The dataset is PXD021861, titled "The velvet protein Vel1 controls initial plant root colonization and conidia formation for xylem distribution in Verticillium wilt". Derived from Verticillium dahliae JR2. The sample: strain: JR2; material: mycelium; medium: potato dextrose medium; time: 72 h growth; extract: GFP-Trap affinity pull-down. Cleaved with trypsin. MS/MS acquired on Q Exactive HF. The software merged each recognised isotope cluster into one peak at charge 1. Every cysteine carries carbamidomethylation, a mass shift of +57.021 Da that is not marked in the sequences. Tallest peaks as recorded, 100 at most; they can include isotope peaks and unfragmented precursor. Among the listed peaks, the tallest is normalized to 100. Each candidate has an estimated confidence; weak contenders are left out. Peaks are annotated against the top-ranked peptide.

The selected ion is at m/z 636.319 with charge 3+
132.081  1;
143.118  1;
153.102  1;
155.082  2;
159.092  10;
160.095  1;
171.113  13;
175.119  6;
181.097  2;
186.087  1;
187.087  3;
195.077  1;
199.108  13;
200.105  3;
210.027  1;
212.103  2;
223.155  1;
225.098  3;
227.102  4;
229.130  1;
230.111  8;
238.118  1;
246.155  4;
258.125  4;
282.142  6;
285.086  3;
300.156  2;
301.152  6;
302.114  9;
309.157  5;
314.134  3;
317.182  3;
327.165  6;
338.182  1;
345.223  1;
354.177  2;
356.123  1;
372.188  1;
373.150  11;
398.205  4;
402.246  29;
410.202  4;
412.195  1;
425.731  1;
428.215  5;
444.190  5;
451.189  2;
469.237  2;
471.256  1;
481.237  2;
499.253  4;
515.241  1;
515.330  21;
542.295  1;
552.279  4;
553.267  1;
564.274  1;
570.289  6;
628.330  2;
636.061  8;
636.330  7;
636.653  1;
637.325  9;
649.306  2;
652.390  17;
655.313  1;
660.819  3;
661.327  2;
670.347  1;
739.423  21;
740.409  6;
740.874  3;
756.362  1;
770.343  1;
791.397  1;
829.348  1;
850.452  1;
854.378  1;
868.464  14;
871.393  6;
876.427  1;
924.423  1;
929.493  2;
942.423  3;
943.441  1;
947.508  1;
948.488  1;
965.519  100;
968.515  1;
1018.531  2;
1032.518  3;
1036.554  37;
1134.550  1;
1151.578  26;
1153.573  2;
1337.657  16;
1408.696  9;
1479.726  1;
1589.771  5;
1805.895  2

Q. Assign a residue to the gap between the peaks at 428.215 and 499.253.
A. Gap of 71.038 observed, consistent with residue mass 71.037 for alanine (A).

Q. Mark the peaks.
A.
| m/z | ion |
|---|---|
| 175.119 | y_1 +R |
| 246.155 | y_2 +A |
| 345.223 | y_3 +V |
| 402.246 | y_4 +G |
| 515.330 | y_5 +I |
| 652.390 | y_6 +H |
| 739.423 | y_7 +S |
| 868.464 | y_8 +E |
| 965.519 | y_9 +P |
| 1036.554 | y_10 +A |
| 1151.578 | y_11 +D |
| 1337.657 | y_12 +W |
| 1408.696 | y_13 +A |
| 1479.726 | y_14 +A |
| 1805.895 | y_17 +PTQ |
| 199.108 | b_2 +TP |
| 300.156 | b_3 +T |
| 428.215 | b_4 +Q |
| 499.253 | b_5 +A |
| 570.289 | b_6 +A |
| 756.362 | b_7 +W |
| 871.393 | b_8 +D |
| 942.423 | b_9 +A |
| 229.130 | y_2-NH3 |
| 850.452 | y_8-H2O |
| 425.731 | y_8-H2O^2+ |
| 947.508 | y_9-H2O |
| 948.488 | y_9-NH3 |
| 1018.531 | y_10-H2O |
| 1134.550 | y_11-NH3 |
| 660.819 | y_12-NH3^2+ |
| 1589.771 | y_15-H2O |
| 181.097 | b_2-H2O |
| 282.142 | b_3-H2O |
| 410.202 | b_4-H2O |
| 481.237 | b_5-H2O |
| 552.279 | b_6-H2O |
| 553.267 | b_6-NH3 |
| 854.378 | b_8-NH3 |
| 924.423 | b_9-H2O |
| 171.113 | a_2 |
| 471.256 | a_5 |
| 542.295 | a_6 |
| 200.105 | int. QA |
| 212.103 | int. TQ-H2O |
| 225.098 | int. SH |
| 227.102 | int. PE |
| 230.111 | int. TQ |
| 258.125 | int. AW |
| 301.152 | int. TQA |
| 302.114 | int. WD |
| 309.157 | int. PTQ-H2O |
| 314.134 | int. PES |
| 327.165 | int. PTQ |
| 338.182 | int. SHI |
| 372.188 | int. TQAA |
| 373.150 | int. AWD |
| 398.205 | int. PTQA |
| 444.190 | int. AAWD |
| 469.237 | int. PTQAA |
| 564.274 | int. PESHI |
| 159.092 | imm(W) |
| 160.095 | imm(W) isotope |

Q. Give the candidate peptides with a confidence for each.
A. TPTQAAWDAPESHIGVAR - 99%

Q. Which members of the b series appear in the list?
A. b2, b3, b4, b5, b6, b7, b8 and b9.

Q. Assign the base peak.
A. m/z 965.519: y_9, the last 9 residues (PESHIGVAR), charge 1+.

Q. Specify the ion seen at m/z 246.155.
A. The peak at m/z 246.155 comes from y_2, that is, the last 2 residues (AR), charge 1+.